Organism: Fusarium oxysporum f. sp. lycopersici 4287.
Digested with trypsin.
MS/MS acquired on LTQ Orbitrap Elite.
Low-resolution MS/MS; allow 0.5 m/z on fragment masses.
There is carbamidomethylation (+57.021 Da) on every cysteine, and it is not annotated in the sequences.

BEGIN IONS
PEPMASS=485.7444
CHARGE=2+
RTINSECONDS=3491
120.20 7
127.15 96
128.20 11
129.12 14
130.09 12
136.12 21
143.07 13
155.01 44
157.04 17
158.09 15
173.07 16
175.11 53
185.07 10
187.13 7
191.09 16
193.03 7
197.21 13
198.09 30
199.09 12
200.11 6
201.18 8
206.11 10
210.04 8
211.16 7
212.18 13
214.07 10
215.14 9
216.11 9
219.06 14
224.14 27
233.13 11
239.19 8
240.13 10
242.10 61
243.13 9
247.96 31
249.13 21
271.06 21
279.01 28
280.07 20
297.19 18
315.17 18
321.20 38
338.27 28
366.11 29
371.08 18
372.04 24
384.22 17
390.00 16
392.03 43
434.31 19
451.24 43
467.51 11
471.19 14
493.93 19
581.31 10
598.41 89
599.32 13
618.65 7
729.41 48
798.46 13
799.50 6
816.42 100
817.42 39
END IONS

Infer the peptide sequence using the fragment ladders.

Given a precursor m/z of 485.7444 and a charge of 2+, the neutral mass equals 969.474 Da.

y series, read from the C-terminus, starting from water plus a proton (19.018):
y1 175.11: +156.09 = R
y2 338.27: +163.16 = Y
y3 451.24: +112.97 = L/I
y4 598.41: +147.17 = F
y5 729.41: +131.00 = M
y6 816.42: +87.01 = S
Last y -> MH+ (whole peptide): 154.06 = a gap that may be G + P (this step gives no order)

The b series goes from the N-terminus, and its starting value is a proton (1.007):
b2 155.01: +154.00 = a gap that may be G + P (this step gives no order)
b3 242.10: +87.09 = S

What the steps support is (154.00 Da)SMFLYR; they leave the rest open. Leu and Ile weigh the same, so both are written L.

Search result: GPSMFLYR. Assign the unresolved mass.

- GP: calculated 154.074, observed 154.00
Total: 969.474 Da calculated, 969.474 Da from the precursor.

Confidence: almost certain
Fragment matches: Imm-F (120.20) | a2 (127.15) | Imm-Y (136.12) | b2 (155.01) | y1 (175.11) | a3 (214.07) | b3-H2O (224.14) | b3 (242.10) | y2-NH3 (321.20) | y2 (338.27) | y3 (451.24) | y4-NH3 (581.31) | y4 (598.41) | y4 isotope (599.32) | y5 (729.41) | y6 (816.42) | y6 isotope (817.42)